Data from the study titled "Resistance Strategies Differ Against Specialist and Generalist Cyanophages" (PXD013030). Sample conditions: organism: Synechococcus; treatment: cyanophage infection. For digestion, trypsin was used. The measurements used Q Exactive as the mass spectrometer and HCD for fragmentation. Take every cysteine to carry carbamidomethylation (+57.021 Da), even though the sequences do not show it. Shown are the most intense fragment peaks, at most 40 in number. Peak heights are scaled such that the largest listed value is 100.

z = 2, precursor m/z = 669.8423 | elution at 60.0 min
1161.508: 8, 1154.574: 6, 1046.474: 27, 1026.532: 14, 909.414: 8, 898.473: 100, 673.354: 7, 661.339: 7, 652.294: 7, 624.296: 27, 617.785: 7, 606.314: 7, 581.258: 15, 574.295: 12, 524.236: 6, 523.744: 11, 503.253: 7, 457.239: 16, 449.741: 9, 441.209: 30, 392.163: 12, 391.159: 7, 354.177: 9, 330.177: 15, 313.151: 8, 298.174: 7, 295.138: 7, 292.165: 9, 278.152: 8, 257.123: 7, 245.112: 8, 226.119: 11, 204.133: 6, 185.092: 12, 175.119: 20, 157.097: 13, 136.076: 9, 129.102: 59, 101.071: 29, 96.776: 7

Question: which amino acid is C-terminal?
R, that is, arginine.

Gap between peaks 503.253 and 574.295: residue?
Peak-to-peak difference 71.042; matches alanine (A), residue mass 71.037.

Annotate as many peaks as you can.
175.119: y1, 503.253: y5, 574.295: y6, 673.354: y7, 898.473: y9, 449.741: y9²⁺, 1026.532: y10, 185.092: b2, 313.151: b3, 441.209: b4, 295.138: b3-H2O, 157.097: a2, 226.119: internal-PQ, 257.123: internal-QQ, 354.177: internal-PQQ, 101.071: imm Q

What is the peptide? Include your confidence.
SPQQPQVAGAAER (very high, 99%)

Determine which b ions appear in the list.
b2, b3 and b4.

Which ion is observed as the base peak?
The ion y9 accounts for m/z 898.473: the last 9 residues (PQVAGAAER), charge 1+.